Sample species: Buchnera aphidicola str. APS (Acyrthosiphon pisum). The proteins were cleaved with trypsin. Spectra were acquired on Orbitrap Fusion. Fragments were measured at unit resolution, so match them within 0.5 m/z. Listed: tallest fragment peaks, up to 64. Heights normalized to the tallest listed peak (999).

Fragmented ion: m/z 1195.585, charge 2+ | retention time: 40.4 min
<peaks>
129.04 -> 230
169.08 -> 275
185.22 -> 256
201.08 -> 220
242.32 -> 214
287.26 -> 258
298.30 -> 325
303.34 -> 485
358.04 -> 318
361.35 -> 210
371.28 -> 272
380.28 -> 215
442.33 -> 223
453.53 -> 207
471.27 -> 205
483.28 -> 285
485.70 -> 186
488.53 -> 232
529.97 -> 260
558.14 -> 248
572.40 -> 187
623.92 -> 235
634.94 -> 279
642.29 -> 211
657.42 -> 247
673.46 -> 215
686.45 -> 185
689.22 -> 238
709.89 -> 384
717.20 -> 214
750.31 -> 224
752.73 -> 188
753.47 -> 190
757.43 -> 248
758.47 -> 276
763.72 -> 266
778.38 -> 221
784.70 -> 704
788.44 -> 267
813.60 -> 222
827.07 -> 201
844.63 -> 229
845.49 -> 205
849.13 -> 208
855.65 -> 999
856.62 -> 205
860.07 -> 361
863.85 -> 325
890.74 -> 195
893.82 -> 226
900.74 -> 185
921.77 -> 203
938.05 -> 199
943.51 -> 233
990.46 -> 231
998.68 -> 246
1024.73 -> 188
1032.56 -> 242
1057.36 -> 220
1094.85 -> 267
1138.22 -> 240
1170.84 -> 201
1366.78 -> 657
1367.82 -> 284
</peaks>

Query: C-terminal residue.
K (lysine).

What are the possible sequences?
DSIQNDGFFPVEADAPGVIDRK (confident)

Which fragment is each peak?
y8 (855.65), y7 (784.70), y13 (1366.78), y2 (303.34), b3-H2O (298.30), y13 M+1 (1367.82), y20++ (1094.85), b2-H2O (185.22), y14++ (757.43), b5 (558.14), y21++ (1138.22), b6 (673.46), y8 M+1 (856.62), y11 (1170.84), b9 or y10-NH3 (1024.73)